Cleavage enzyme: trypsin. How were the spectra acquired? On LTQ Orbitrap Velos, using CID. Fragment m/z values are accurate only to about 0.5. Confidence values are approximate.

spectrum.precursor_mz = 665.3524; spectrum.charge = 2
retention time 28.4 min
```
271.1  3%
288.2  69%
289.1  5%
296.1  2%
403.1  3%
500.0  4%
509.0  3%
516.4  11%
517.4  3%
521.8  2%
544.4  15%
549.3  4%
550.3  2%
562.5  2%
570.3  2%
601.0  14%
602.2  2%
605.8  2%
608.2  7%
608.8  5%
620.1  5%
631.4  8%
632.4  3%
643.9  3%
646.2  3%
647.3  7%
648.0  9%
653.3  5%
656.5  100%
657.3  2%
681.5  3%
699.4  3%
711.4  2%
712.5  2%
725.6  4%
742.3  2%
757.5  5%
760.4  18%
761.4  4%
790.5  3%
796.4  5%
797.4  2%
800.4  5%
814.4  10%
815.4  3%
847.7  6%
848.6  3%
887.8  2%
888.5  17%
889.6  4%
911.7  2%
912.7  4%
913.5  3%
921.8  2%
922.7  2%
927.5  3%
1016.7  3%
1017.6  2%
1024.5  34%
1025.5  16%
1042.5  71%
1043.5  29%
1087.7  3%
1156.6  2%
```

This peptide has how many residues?
Its length is 11 residues.

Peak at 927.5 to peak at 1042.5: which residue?
The residue mass of aspartate (D) is 115.0, which matches the gap of 115.0.

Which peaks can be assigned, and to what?
- y2, 288.2
- y3, 403.1
- y4, 516.4
- y5, 631.4
- y6, 760.4
- y7, 888.5
- y8, 1016.7
- y9, 1087.7
- y9(2+), 544.4
- y10(2+), 601.0
- b5, 570.3
- b6, 699.4
- b7, 814.4
- b8, 927.5
- b9, 1042.5
- y2-NH3, 271.1
- b3-H2O, 296.1
- b7-H2O, 796.4
- b9-H2O, 1024.5
- prec-H2O(2+), 656.5
- y4 M+1, 517.4
- y5 M+1, 632.4
- y6 M+1, 761.4
- b7 M+1, 815.4
- y7 M+1, 889.6
- y8 M+1, 1017.6
- b9 M+1, 1043.5

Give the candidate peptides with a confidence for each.
ELAQKEDIDIR - almost certain, 99%

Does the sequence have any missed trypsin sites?
Uncut after K5; total 1.

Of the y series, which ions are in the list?
y2, y3, y4, y5, y6, y7, y8, y9 and y10.

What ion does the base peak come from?
Identity of m/z 656.5: prec-H2O(2+) - the whole peptide after loss of water.

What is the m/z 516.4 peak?
m/z 516.4 is due to y4, that is, the last 4 residues (IDIR), charge 1+.